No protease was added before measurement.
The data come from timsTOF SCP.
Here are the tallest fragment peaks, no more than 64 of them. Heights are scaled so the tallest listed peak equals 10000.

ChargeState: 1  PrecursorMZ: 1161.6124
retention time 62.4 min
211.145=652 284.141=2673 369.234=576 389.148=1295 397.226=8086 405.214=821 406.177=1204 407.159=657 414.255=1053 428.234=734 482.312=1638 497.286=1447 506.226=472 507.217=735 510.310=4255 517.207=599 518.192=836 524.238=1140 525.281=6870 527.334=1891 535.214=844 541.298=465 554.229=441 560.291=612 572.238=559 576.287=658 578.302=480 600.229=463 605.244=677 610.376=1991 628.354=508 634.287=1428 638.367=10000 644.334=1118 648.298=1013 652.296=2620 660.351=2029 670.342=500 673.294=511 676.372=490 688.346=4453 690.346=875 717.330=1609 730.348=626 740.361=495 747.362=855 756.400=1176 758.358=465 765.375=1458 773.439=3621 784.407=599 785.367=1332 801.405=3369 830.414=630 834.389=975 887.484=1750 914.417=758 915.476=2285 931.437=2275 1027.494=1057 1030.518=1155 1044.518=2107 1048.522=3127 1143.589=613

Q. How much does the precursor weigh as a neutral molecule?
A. 1160.605 Da, i.e. (m/z − 1.00728) × 1.

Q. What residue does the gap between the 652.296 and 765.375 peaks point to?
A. Here the gap is 113.079, a match for leucine or isoleucine (L/I) with its residue mass of 113.084.

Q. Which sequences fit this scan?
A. IPWLQYNEV
Assignment confidence: very high

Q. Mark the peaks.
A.
mz,ion
211.145,b2
284.141,internal-PW
369.234,a3
389.148,internal-YNE-H2O
397.226,b3
405.214,internal-LQY
406.177,internal-QYN
407.159,internal-YNE
428.234,internal-WLQ
482.312,a4
506.226,y4-H2O
510.310,b4
524.238,y4
525.281,internal-PWLQ
535.214,internal-QYNE
610.376,a5
634.287,y5-H2O
638.367,b5
652.296,y5
688.346,internal-PWLQY
765.375,y6
784.407,b6-NH3
887.484,a7
915.476,b7
1027.494,b8-NH3
1044.518,b8
1048.522,y8
1143.589,prec-H2O

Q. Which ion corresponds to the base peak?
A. The m/z 638.367 peak is b5, meaning the first 5 residues (IPWLQ), charge 1+.